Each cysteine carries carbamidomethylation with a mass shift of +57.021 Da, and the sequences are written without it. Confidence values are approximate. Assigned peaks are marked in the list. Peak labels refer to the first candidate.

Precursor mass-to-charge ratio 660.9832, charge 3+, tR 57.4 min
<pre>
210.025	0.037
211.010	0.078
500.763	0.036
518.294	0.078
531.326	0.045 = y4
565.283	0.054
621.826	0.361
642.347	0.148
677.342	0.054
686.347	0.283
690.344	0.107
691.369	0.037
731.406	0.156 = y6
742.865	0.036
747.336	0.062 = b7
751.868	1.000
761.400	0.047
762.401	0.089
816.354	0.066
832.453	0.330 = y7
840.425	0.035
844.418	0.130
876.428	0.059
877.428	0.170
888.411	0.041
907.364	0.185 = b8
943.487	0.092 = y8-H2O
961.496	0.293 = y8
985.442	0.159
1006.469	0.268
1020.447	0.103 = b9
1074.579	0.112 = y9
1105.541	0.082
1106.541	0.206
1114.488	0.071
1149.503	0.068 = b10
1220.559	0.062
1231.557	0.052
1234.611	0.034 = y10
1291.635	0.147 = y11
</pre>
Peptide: KMEDSVGCLETAEEVKR (highly likely)
PTMs: only the fixed ones; Molecular formula: C80H137N23O31S2; Monoisotopic mass: 1979.9292 Da; Error: -0.7 ppm; Share of listed intensity explained: 30%; Cleavages seen: 7 of 16; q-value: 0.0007; Observed mass: 1979.928 Da; Order not shown by the fragments: K1-V6, A12-E13, E14-R17

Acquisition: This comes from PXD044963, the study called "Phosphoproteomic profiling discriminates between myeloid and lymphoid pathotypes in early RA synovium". The sample was taken from Homo sapiens. The sample: material: synovial tissue biopsy; clinical group: rheumatoid arthritis, lymphoid pathotype; treatment: none (treatment-naive); extract: total proteome. Proteins were subjected to digestion with trypsin. Source instrument: Q Exactive.